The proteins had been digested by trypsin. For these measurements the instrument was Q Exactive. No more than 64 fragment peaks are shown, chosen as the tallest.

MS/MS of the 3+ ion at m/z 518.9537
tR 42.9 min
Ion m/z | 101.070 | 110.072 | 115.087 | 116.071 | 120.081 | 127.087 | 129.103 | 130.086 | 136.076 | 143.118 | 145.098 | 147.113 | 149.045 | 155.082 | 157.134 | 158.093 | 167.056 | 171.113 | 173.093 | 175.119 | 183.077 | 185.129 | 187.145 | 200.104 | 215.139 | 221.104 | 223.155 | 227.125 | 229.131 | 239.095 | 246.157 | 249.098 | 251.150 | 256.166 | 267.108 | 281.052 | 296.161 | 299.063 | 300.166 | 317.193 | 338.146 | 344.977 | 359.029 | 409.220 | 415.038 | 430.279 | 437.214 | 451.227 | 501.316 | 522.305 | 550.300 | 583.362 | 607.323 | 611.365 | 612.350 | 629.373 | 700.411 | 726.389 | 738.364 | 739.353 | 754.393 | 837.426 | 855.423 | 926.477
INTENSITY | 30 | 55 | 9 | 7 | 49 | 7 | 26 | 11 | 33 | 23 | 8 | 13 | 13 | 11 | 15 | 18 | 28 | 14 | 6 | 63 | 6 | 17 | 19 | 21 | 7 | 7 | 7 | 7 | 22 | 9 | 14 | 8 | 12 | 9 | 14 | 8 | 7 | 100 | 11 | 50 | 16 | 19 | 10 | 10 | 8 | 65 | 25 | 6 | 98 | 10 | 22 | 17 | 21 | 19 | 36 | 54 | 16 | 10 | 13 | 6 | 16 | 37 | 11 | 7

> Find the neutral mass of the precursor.
Result 1553.839 Da; calc: (m/z − 1.00728) × 3.

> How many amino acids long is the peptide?
It contains 15 residues.

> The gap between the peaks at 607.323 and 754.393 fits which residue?
The gap is 147.070, which matches phenylalanine (F), residue mass 147.068.

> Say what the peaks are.
  175.119 y1 +R
  246.157 y2 +A
  317.193 y3 +A
  430.279 y4 +L
  501.316 y5 +A
  629.373 y6 +Q
  700.411 y7 +A
  171.113 b2 +VA
  437.214 b4 +EH
  550.300 b5 +L
  607.323 b6 +G
  754.393 b7 +F
  926.477 b9 +TA
  158.093 y1-NH3
  229.131 y2-NH3
  300.166 y3-NH3
  612.350 y6-NH3
  837.426 b8-H2O
  143.118 a2
  409.220 a4
  522.305 a5
  145.098 TA-CO internal
  155.082 TA-H2O internal
  157.134 AL-CO internal
  173.093 TA internal
  185.129 AL internal
  200.104 AQ internal
  223.155 HL-CO internal
  249.098 EH-H2O internal
  251.150 HL internal
  256.166 ALA internal
  267.108 EH internal
  338.146 AEH internal
  451.227 AEHL internal
  110.072 imm H
  120.081 imm F

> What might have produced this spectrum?
#1 VAEHLGFTAQALAAR (confident, 99%)

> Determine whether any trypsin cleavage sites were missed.
Missed sites: 0.

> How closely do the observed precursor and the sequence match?
By calculation the m/z is 518.9511, which means an error of +5.0 ppm.

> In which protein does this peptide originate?
Transketolase (HMPREF9195_01906, A0AA87TEG7, Treponema medium), residues 645 to 659.